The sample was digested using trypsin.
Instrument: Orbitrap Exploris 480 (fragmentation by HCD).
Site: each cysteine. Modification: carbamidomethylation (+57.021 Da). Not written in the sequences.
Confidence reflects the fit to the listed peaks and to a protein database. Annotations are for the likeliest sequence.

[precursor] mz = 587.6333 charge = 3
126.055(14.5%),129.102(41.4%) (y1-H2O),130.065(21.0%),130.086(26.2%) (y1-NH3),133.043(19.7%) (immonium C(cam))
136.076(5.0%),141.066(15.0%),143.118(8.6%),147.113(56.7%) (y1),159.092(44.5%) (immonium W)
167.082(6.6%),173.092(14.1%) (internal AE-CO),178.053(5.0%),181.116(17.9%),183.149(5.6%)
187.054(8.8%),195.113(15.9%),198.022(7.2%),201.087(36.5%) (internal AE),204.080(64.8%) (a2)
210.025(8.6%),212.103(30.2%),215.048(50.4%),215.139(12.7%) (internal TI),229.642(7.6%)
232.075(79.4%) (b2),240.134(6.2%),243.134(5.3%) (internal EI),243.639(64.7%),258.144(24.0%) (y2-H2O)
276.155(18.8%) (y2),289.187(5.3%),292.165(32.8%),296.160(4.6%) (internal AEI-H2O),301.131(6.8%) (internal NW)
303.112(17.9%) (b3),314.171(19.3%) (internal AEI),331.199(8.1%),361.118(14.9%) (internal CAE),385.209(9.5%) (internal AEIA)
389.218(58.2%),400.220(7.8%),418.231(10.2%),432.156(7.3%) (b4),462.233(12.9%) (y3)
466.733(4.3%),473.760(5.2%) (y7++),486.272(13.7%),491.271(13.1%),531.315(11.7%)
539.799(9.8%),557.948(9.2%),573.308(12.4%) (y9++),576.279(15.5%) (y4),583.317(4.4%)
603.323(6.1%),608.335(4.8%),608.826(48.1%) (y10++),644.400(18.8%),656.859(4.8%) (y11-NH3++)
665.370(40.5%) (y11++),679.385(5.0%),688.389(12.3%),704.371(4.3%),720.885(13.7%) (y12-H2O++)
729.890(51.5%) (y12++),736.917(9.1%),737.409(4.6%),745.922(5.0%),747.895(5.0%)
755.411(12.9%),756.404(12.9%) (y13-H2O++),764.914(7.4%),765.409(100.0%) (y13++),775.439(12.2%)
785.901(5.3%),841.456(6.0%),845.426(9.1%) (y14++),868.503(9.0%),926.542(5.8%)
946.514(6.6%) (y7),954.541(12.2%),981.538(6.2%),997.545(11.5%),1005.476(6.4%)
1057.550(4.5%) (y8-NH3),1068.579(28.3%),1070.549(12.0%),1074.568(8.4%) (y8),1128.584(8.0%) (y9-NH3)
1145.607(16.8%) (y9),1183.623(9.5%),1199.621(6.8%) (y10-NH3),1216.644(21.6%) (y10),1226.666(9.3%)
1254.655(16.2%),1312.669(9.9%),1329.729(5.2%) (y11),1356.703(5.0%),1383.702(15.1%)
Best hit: ACAEIAAQRTINWQ[+0.9840]K [0.90]
Modified residues: deamidation on Q14; Elemental formula: C75H121N23O24S; Calculated mass: 1759.8676 Da; Precursor mass error: +6.0 ppm; Intensity explained: 55%; Backbone bonds with an ion: 12 of 14; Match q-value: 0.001; Measured neutral mass: 1759.878 Da